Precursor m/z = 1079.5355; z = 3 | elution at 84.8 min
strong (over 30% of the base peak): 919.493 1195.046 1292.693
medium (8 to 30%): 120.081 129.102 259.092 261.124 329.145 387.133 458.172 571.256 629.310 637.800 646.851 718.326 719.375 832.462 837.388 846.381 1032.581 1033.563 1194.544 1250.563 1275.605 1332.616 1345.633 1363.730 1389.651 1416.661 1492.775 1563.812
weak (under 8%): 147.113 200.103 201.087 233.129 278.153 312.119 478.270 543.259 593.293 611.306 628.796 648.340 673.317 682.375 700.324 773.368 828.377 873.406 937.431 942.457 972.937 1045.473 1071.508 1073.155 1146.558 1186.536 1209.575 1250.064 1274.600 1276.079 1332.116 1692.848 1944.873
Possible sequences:
* EEIKEPESFNAAAQEAEAPYISIAC(+57.02)DLIK (90%)
Molecular formula: C142H222N34O50S; Share of listed intensity explained: 75%; Bonds covered: 17 of 28; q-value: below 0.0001; Order not fixed by the main ion series: I3-E5, P6-S8, F9-A11, P19-Y20, C25-I28
Annotated peaks: 147.113 is y1+, 648.340 is y5+, 719.375 is y6+, 832.462 is y7+, 919.493 is y8+, 1032.581 is y9+, 1292.693 is y11+, 646.851 is y11++, 1363.730 is y12+, 682.375 is y12++, 1492.775 is y13+, 1563.812 is y14+, 1692.848 is y15+, 259.092 is b2+, 629.310 is b5+, 942.457 is b8+, 1274.600 is b11+, 637.800 is b11++, 1345.633 is b12+, 673.317 is b12++, 1416.661 is b13+, 837.388 is b15++, 937.431 is b17++, 1944.873 is b18+, 972.937 is b18++, 129.102 is y1-H2O+, 611.306 is b5-H2O+, 1071.508 is b9-H2O+, 1186.536 is b10-NH3+, 628.796 is b11-H2O++, 700.324 is b13-NH3++, 828.377 is b15-H2O++, 1194.544 is b22-NH3++, 200.103 is int. AQ, 201.087 is int. EA, 233.129 is int. PY-CO, 261.124 is int. PY, 329.145 is int. AQE, 120.081 is imm(F), 1195.046 is b22-NH3++ M+1, 1275.605 is b11+ M+1

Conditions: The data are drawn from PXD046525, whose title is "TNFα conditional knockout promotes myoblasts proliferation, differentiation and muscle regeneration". Taxon: Mus musculus. Nuclear/cytoplasmic protein kit extraction, sonication, acetone precipitation, trypsin digestion, DTT/IAA; nanoLC (EASY-nLC 1200, 25 cm C18, 90 min gradient) on Orbitrap Exploris 480 with FAIMS (-45/-65 V), DDA top-25 HCD. Recorded for this sample: material: primary myoblasts; genotype: floxed control (Tnf flox); time: 2 days differentiation; extract: cytoplasmic protein fraction. The peptides result from digestion with trypsin. Instrument = Orbitrap Exploris 480; fragmentation = HCD.